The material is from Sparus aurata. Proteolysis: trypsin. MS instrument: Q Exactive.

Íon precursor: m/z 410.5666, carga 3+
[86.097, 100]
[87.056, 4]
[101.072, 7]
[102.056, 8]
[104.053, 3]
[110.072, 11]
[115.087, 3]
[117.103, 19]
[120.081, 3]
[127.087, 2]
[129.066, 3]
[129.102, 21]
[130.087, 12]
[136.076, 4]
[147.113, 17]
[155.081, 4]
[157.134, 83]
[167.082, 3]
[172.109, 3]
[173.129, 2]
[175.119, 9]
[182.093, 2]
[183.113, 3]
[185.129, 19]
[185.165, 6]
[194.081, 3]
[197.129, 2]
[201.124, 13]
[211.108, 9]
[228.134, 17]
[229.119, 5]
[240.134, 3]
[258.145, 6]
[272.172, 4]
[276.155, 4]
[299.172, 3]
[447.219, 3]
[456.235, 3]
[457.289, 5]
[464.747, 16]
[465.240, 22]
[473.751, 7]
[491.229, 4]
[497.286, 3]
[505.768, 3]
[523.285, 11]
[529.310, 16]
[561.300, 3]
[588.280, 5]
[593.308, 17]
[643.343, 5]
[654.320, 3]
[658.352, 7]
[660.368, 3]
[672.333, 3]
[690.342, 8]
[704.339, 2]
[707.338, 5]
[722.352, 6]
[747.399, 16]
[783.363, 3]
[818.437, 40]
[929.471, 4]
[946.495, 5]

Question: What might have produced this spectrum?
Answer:
- AIVQASVREEK [confident, 99%]

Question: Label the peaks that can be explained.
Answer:
y1: 147.113
y2: 276.155
y4: 561.300
y5: 660.368
y6: 747.399
y7: 818.437
y8: 946.495
y8++: 473.751
y9++: 523.285
b2: 185.129
y1-H2O: 129.102
y1-NH3: 130.087
y2-H2O: 258.145
y5-NH3: 643.343
y8-NH3: 929.471
y8-H2O++: 464.747
y8-NH3++: 465.240
a2: 157.134
internal-VQ: 228.134
internal-VQA: 299.172
imm. L/I: 86.097
imm. Q: 101.072
imm. E: 102.056

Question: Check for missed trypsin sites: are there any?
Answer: No cut occurred after R8, so the count is 1.

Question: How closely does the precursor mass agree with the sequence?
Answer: Theoretical m/z 410.5665; mass error +0.3 ppm.